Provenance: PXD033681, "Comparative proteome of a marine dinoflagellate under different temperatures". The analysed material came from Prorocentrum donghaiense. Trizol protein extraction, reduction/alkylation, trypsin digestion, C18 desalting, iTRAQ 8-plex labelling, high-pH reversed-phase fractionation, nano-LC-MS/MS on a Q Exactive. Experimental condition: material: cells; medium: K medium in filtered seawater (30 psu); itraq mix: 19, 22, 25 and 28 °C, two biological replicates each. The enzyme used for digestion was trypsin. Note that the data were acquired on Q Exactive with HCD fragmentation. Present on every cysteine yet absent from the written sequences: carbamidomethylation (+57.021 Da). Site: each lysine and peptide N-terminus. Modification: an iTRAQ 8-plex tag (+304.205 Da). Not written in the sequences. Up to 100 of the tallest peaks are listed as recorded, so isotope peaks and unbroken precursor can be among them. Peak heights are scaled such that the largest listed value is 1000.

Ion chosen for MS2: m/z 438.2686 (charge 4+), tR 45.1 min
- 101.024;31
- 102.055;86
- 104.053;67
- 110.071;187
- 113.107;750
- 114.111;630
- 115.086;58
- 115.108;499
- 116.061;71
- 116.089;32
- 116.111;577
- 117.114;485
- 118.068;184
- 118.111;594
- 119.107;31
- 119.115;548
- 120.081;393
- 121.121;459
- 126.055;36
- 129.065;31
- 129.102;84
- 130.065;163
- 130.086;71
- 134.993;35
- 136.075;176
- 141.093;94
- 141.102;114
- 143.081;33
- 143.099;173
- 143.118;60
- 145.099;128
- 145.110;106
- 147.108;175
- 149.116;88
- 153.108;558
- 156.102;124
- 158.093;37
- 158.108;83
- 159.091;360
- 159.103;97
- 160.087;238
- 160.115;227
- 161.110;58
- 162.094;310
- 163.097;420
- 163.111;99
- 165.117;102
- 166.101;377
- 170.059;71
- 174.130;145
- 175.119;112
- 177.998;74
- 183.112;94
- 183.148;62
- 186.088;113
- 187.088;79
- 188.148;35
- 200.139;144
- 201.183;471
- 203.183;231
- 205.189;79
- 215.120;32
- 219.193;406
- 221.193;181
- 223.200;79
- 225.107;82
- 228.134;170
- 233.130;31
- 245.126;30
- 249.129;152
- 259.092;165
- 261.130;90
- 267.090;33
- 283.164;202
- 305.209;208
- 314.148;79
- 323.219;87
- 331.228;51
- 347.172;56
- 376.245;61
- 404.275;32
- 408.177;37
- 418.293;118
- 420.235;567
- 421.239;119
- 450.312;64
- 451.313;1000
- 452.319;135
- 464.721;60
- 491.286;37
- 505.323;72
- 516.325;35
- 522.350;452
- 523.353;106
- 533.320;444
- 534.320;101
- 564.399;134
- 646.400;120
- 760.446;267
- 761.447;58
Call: DLLNINAGIAK [0.90]
Mods: only the fixed ones; Molecular formula: C64[13C]14H136N20[15N]2O22; Calculated monoisotopic mass: 1749.0610 Da; Cleavages seen: 6 of 10; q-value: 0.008; Observed mass: 1749.045 Da; Order not shown by the fragments: I5-I9
Explained peaks:
451.313 y1+
113.107 reporter
114.111 reporter
118.111 reporter
116.111 reporter
420.235 b1+
119.115 reporter
115.108 reporter
117.114 reporter
121.121 reporter
522.350 y2+
533.320 b2+
760.446 b4+
305.209 cleaved tag
452.319 y1+ 13C
646.400 b3+
421.239 b1+ 13C
523.353 y2+ 13C
534.320 b2+ 13C
505.323 a2+
761.447 b4+ 13C
119.107 reporter